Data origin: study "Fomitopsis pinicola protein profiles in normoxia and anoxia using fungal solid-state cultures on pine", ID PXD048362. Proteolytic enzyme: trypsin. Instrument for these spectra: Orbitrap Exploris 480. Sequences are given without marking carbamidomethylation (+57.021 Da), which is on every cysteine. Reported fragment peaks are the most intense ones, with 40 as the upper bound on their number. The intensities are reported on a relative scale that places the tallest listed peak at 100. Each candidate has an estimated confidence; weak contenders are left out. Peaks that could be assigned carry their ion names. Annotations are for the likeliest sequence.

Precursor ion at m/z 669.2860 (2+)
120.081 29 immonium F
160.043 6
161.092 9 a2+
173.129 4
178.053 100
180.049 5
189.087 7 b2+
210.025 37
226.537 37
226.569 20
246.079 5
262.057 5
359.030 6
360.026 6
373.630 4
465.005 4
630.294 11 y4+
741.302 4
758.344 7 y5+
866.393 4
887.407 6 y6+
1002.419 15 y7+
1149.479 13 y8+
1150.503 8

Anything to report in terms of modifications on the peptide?
No, none to report.

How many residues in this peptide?
10 residues in total.

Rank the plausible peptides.
1. TSFDEQYERY (prob. 0.99)

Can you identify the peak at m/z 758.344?
m/z 758.344 is identified as y5+, representing the last 5 residues (QYERY), charge 1+.

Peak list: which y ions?
y4, y5, y6, y7 and y8.

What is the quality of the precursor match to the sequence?
The m/z should be 669.2859 in theory, so the error is +0.2 ppm.

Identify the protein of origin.
Pyruvate decarboxylase (DAEQUDRAFT_721483, A0A165TUK4, Daedalea quercina), residues 285 to 294; the same sequence is also encoded elsewhere (other genes: 1).